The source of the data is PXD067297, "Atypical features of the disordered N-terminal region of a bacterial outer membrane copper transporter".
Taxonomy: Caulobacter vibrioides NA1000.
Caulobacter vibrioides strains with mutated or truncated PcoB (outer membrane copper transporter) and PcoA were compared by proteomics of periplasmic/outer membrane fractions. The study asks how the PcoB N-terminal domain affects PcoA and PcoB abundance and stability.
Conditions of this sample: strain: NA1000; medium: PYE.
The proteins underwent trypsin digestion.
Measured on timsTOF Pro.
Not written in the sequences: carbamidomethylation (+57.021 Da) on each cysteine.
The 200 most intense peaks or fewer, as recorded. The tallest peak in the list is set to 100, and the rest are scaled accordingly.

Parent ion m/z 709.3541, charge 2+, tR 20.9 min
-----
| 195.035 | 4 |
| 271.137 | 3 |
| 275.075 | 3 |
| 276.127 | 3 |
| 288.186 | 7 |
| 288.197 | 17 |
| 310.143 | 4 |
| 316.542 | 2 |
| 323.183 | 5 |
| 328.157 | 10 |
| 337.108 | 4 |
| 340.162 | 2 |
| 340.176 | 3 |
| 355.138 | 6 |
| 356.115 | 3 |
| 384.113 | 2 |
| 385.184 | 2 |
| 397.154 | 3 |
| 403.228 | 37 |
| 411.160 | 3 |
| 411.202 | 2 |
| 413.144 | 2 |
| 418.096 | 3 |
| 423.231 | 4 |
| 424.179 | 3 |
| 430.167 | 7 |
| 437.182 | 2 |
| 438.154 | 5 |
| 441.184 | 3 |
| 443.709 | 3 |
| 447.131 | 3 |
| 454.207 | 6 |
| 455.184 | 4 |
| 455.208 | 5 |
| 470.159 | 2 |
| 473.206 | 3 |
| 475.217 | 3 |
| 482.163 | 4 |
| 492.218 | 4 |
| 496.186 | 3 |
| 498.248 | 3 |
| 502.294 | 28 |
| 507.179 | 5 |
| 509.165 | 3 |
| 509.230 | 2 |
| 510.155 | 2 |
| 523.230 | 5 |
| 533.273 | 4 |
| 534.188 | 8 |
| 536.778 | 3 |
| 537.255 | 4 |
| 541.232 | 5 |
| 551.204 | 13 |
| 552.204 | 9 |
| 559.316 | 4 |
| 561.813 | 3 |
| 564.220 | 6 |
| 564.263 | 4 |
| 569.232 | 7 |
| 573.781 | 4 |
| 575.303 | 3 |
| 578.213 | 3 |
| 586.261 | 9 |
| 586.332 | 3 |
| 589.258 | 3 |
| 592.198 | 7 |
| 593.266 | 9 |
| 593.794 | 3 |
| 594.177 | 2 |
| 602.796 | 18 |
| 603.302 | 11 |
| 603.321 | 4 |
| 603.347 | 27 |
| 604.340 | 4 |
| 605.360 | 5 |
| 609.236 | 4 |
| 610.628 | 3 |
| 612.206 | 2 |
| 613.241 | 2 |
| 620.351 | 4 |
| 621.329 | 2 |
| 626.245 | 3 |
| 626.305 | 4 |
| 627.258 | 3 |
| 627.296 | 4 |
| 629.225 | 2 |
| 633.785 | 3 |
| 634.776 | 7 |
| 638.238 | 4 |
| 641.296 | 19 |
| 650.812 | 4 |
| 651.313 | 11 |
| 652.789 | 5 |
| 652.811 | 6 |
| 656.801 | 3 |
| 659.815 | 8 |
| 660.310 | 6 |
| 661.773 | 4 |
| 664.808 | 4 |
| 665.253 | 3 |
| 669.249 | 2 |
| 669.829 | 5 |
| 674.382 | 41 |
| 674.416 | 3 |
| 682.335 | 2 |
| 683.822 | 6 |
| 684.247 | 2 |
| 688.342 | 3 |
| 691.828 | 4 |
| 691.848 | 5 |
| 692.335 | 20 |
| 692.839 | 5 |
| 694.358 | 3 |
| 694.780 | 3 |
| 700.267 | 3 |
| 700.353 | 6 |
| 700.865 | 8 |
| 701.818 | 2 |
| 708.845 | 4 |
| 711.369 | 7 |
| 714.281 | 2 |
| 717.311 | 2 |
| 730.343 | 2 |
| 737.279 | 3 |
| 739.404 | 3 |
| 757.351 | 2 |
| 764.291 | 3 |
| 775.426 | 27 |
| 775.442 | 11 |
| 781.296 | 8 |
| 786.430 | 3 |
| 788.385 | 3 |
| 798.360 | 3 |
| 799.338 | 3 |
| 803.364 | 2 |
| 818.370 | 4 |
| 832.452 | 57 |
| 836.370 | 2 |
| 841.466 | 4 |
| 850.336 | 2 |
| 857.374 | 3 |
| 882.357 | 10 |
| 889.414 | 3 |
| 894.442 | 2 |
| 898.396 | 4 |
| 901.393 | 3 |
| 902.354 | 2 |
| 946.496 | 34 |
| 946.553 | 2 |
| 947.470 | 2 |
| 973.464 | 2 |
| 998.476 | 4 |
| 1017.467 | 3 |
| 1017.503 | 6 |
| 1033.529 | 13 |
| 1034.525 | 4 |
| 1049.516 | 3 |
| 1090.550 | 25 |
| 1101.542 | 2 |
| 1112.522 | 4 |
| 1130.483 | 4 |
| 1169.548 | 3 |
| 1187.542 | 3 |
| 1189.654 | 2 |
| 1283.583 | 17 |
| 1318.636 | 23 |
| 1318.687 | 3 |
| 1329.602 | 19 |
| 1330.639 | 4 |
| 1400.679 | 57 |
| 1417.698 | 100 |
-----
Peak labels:
b3: 328.157
b4: 385.184
y3: 403.228
b5-H2O: 454.207
b5-NH3: 455.184
y4: 502.294
y11-H2O++: 536.778
y11-NH3++: 537.255
b6-NH3: 569.232
b6: 586.261
y12-H2O++: 593.794
y12++: 602.796
y12++ iso1: 603.302
y5: 603.347
b7-NH3: 626.245
y13-H2O++: 650.812
y13-NH3++: 651.313
y13++: 659.815
y6: 674.382
precursor-H2O++: 700.353
y7: 775.426
y8: 832.452
b10-H2O: 898.396
y9: 946.496
y10: 1033.529
y10 iso1: 1034.525
y11: 1090.550
y12-NH3: 1187.542
y13: 1318.636
precursor: 1417.698
Rank 1: VNNGSNGTATVDLR, probability 99%
Modified residues: none
Elemental formula: C56H96N20O23
Mass error: -1.5 ppm
From protein: TonB-dependent receptor (CCNA_02910, A0A0H3CBS1)
Location: 93-106
Taxon: Caulobacter vibrioides
Precursor neutral mass: 1416.694 Da
Residues the ladder does not order: D12-R14